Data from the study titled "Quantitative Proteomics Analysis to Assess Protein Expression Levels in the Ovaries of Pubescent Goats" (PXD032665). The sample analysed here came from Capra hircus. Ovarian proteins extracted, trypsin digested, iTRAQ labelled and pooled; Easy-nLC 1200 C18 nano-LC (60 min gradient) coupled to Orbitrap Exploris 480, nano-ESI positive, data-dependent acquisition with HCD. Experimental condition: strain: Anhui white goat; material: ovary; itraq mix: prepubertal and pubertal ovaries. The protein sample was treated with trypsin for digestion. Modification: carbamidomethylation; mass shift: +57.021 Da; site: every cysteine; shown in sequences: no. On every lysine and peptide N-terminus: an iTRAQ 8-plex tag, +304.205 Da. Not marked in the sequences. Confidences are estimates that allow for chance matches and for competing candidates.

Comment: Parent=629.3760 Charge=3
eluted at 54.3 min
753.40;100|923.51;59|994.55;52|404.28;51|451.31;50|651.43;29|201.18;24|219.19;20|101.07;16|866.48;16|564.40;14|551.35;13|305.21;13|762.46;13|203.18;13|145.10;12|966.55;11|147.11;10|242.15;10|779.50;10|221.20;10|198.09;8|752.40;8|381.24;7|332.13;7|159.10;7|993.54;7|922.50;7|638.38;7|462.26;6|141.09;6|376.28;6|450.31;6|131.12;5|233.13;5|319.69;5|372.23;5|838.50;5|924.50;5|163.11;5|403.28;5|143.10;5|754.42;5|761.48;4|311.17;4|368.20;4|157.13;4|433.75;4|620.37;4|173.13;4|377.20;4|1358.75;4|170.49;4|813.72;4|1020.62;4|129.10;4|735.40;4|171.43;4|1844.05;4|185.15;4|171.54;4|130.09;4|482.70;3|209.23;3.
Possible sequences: {"VFSDIGAIQSLK": "almost certain"}
Formula: C72[13C]14H144N20[15N]2O24 | Precursor mass error: -3.8 ppm | Share of listed intensity explained: 64% | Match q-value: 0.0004 | Taxon: Capra hircus | Neutral mass: 1885.106 Da
Peak assignments: 101.07 is imm(Q) | 305.21 is intact tag | 376.28 is a1 | 381.24 is y4-H2O^2 | 404.28 is b1 | 451.31 is y1 | 551.35 is b2 | 564.40 is y2 | 620.37 is b3-H2O | 638.38 is b3 | 651.43 is y3 | 735.40 is b4-H2O | 753.40 is b4 | 761.48 is y4-H2O | 762.46 is y4-NH3 | 779.50 is y4 | 866.48 is b5 | 923.51 is b6 | 966.55 is a7 | 994.55 is b7 | 1020.62 is y7